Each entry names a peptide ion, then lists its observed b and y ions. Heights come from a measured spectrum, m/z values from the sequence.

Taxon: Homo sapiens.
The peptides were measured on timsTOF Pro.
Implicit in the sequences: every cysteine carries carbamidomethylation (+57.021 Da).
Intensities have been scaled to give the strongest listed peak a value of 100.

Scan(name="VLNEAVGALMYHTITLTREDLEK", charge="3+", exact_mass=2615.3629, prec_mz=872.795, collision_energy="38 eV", peaks=[(213.16, 77, "b2"), (327.20, 32, "b3"), (389.24, 65, "y3"), (456.25, 80, "b4"), (527.28, 40, "b5"), (626.35, 48, "b6"), (809.93, 22, "y13++"), (875.45, 35, "y14++"), (931.99, 100, "y15++"), (996.02, 47, "y17++"), (1045.55, 36, "y18++"), (1081.07, 25, "y19++"), (1145.59, 43, "y20++"), (1202.61, 31, "y21++")])

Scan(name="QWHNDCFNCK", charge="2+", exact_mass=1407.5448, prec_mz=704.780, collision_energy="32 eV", peaks=[(315.15, 78, "b2"), (421.19, 93, "y3"), (452.20, 100, "b3"), (566.25, 74, "b4"), (681.27, 74, "b5"), (728.29, 35, "y5"), (843.31, 90, "y6"), (957.36, 37, "y7"), (988.37, 38, "b7"), (1094.41, 28, "y8")])

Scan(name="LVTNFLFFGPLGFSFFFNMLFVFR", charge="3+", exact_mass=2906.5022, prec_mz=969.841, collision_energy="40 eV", peaks=[(575.32, 54, "b5"), (688.40, 44, "b6"), (835.47, 52, "b7"), (886.46, 83, "y14++"), (963.49, 100, "y16++"), (1110.56, 49, "y18++")])

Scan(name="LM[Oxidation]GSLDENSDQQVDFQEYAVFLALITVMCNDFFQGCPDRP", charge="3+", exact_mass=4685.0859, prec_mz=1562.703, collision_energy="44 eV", peaks=[(484.25, 100, "y4"), (644.28, 64, "y5"), (701.30, 40, "y6"), (762.33, 60, "b7"), (829.36, 47, "y7"), (876.38, 15, "b8"), (976.43, 58, "y8"), (1035.47, 73, "y17++"), (1070.98, 69, "y18++"), (1078.44, 41, "b10"), (1123.50, 16, "y9"), (1127.53, 81, "y19++"), (1201.06, 29, "y20++"), (1334.55, 38, "b12"), (1352.57, 31, "y11"), (1367.64, 18, "y23++"), (1512.60, 32, "y12"), (1643.64, 52, "y13")])

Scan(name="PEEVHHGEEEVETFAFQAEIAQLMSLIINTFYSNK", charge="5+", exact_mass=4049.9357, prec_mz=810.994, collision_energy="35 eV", peaks=[(348.19, 44, "y3"), (393.68, 8, "b7++"), (511.25, 39, "y4"), (658.32, 82, "y5"), (751.82, 60, "b13++"), (759.37, 52, "y6"), (825.36, 100, "b14++"), (860.88, 100, "b15++"), (873.41, 41, "y7"), (986.49, 63, "y8"), (998.44, 45, "b17++"), (1190.54, 69, "b21++")])

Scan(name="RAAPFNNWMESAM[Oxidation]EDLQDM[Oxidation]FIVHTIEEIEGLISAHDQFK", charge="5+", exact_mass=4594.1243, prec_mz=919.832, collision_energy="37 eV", peaks=[(386.20, 91, "b7++"), (479.24, 14, "b8++"), (543.30, 45, "b5"), (544.76, 40, "b9++"), (609.28, 45, "b10++"), (657.35, 47, "b6"), (674.33, 13, "y5"), (688.31, 60, "b12++"), (743.88, 64, "y13++"), (745.36, 35, "y6"), (771.39, 100, "b7"), (832.39, 49, "y7"), (957.47, 21, "b8"), (984.00, 45, "y17++"), (1088.51, 61, "b9"), (1217.55, 40, "b10"), (1244.63, 18, "y11"), (1265.55, 27, "b21++")])

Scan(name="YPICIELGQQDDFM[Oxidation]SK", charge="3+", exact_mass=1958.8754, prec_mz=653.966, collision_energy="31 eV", peaks=[(261.12, 47, "b2"), (322.14, 29, "y5++"), (374.21, 26, "b3"), (643.28, 100, "y5"), (758.30, 27, "y6"), (793.84, 74, "y13++"), (850.39, 64, "y14++"), (889.45, 26, "b7"), (898.91, 60, "y15++")])

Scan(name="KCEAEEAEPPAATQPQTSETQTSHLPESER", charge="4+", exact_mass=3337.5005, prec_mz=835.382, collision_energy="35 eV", peaks=[(391.19, 84, "y3"), (474.19, 46, "b8++"), (489.21, 60, "b4"), (522.72, 73, "b9++"), (571.25, 65, "b10++"), (606.76, 60, "b11++"), (617.29, 37, "y5"), (618.26, 57, "b5"), (642.28, 47, "b12++"), (642.81, 78, "y11++"), (692.81, 55, "b13++"), (707.33, 76, "y12++"), (730.37, 28, "y6"), (747.30, 54, "b6"), (756.84, 61, "b14++"), (801.37, 86, "y14++"), (805.36, 33, "b15++"), (818.33, 44, "b7"), (865.40, 50, "y15++"), (867.43, 30, "y7"), (869.39, 52, "b16++"), (913.93, 66, "y16++"), (947.38, 80, "b8"), (954.46, 40, "y8"), (977.96, 39, "y17++"), (1028.48, 100, "y18++"), (1044.43, 40, "b9"), (1064.00, 89, "y19++"), (1099.52, 32, "y20++"), (1148.05, 44, "y21++"), (1196.57, 43, "y22++"), (1384.60, 35, "b13")])

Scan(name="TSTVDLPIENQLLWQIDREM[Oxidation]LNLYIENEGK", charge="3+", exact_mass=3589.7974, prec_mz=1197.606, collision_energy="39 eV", peaks=[(504.23, 78, "b5"), (617.31, 83, "b6"), (689.35, 41, "y6"), (827.45, 31, "b8"), (990.99, 65, "y16++"), (1084.03, 43, "y17++"), (1198.59, 100, "b11")])

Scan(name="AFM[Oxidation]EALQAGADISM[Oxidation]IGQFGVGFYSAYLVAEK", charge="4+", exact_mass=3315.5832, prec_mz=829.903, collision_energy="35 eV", peaks=[(347.19, 100, "y3"), (559.34, 36, "y5"), (679.31, 5, "b6"), (722.41, 19, "y6"), (880.48, 32, "y8")])

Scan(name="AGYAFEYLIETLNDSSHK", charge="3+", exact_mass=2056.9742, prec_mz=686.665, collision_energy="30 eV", peaks=[(292.13, 70, "b3"), (363.17, 76, "b4"), (371.20, 38, "y3"), (458.24, 46, "y4"), (510.23, 54, "b5"), (515.74, 100, "y9++"), (573.26, 41, "y5"), (628.83, 88, "y11++"), (639.28, 76, "b6"), (687.31, 67, "y6"), (710.36, 66, "y12++"), (774.88, 71, "y13++"), (800.39, 38, "y7"), (802.34, 48, "b7"), (848.41, 66, "y14++"), (883.93, 61, "y15++"), (901.44, 46, "y8"), (915.42, 39, "b8"), (965.47, 53, "y16++"), (993.98, 49, "y17++"), (1028.51, 35, "b9"), (1030.48, 74, "y9"), (1143.56, 34, "y10"), (1256.65, 24, "y11")])

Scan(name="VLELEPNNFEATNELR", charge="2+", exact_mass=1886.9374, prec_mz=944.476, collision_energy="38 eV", peaks=[(288.20, 42, "y2"), (342.20, 51, "b3"), (417.25, 16, "y3"), (455.29, 41, "b4"), (531.29, 80, "y4"), (584.33, 87, "b5"), (632.34, 38, "y5"), (681.38, 14, "b6"), (703.37, 100, "y6"), (832.42, 29, "y7"), (909.47, 34, "b8"), (979.48, 9, "y8"), (1093.53, 11, "y9"), (1207.57, 27, "y10"), (1256.62, 58, "b11"), (1304.62, 26, "y11"), (1433.67, 4, "y12"), (1546.75, 26, "y13")])